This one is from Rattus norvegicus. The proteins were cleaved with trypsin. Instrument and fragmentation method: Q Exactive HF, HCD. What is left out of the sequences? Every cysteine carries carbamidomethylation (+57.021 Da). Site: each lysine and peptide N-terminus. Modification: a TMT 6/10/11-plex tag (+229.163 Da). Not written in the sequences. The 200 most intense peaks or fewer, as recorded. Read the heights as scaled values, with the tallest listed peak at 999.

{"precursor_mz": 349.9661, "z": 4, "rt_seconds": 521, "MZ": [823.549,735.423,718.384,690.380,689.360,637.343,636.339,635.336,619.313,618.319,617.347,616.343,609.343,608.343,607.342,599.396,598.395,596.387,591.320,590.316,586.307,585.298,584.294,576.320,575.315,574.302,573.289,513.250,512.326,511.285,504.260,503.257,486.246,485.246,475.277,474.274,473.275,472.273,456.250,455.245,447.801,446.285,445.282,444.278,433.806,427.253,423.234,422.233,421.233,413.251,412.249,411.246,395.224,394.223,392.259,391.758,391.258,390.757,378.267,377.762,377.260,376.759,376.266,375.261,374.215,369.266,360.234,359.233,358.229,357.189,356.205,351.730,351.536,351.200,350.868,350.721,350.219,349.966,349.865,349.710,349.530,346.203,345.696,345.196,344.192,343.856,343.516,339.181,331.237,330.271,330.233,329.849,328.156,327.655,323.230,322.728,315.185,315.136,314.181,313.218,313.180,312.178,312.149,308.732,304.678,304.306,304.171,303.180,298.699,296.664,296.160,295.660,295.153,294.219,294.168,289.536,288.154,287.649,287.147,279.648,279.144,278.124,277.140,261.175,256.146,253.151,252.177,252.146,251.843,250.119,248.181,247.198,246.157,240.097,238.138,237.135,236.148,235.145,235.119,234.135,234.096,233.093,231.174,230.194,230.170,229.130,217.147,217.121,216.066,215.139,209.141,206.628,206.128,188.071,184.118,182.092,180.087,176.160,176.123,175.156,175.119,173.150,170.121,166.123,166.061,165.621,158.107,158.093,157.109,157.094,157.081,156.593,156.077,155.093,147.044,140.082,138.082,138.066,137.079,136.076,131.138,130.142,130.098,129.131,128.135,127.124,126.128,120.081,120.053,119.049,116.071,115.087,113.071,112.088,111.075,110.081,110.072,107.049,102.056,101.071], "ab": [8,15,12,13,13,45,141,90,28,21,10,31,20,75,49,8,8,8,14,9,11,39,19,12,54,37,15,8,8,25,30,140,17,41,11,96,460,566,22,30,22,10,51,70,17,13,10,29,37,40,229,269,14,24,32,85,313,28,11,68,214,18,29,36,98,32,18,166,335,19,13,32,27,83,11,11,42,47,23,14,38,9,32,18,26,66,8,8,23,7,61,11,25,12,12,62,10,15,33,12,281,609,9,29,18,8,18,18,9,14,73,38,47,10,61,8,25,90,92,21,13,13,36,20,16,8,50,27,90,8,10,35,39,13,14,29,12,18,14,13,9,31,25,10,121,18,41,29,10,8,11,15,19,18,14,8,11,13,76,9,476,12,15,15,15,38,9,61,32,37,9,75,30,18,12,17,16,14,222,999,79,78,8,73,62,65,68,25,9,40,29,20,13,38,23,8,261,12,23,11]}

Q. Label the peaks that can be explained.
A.
ion	m/z
y1+	175.119
y2+	246.157
y3+	374.215
y4+	503.257
y5+	616.343
b1++	294.219
b2++	322.728
b3++	391.258
b3+++	261.175
b4++	447.801
b5++	512.326
y1-H2O+	157.109
y1-NH3+	158.093
y2-NH3+	229.130
y3-H2O+	356.205
y3-NH3+	357.189
y4-H2O+	485.246
p++++	349.966
Q immonium	101.071
E immonium	102.056
H immonium	110.072
R-NH3 immonium	112.088
whole tag	230.170
reporter	126.128
reporter	127.124
reporter	128.135
reporter	129.131
reporter	130.142
reporter	131.138
H immonium 13C	111.075
y1+ 13C	176.123
whole tag 13C	231.174
b2++ 13C	323.230
p++++ 13C	350.219
b3++ 13C	391.758
b3++ 13C2	392.259
y4-H2O+ 13C	486.246
y4+ 13C	504.260
y5+ 13C	617.347

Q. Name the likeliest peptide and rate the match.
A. KGHIEQAR (firm)